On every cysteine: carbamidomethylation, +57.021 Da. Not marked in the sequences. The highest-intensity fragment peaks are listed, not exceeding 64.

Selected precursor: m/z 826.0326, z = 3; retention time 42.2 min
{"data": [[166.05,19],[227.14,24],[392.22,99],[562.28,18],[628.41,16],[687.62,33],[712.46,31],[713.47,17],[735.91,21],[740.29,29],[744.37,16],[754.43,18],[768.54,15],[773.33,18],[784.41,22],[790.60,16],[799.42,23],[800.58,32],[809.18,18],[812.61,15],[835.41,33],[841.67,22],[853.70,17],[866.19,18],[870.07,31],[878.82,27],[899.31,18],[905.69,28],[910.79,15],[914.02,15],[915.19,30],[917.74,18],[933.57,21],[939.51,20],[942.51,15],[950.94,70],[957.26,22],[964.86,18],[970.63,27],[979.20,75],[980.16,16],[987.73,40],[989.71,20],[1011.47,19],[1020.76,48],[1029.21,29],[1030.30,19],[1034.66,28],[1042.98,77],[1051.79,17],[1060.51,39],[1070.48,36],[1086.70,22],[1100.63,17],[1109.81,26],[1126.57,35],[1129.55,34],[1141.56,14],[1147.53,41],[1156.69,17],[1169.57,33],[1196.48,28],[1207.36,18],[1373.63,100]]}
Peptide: TNFHQRFESPEPQASAEQPEM[+15.9949] (confident)
Modified residues: oxidation on M21 | Theoretical neutral mass: 2475.0761 Da | Mass error: -0.1 ppm | Intensity explained: 38% | Bonds covered: 12 of 20 | Neutral mass: 2475.076 Da
Explained peaks: {"166.05": "y(1)", "392.22": "y(3)", "628.41": "b(5)", "687.62": "b(11)^2+", "735.91": "b(12)^2+", "754.43": "y(19)^3+", "784.41": "b(6)", "835.41": "b(14)^2+", "870.07": "b(15)-H2O^2+", "878.82": "b(15)^2+", "979.20": "b(17)^2+", "1042.98": "b(18)^2+", "1060.51": "b(8)", "1129.55": "b(9)-H2O", "1147.53": "b(9)", "1373.63": "b(11)"}

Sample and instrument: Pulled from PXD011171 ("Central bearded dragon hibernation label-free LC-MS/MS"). Sample from Pogona vitticeps. Protease used: trypsin. Run on Orbitrap Fusion Lumos. Fragment masses are of low resolution, good to about 0.5 m/z.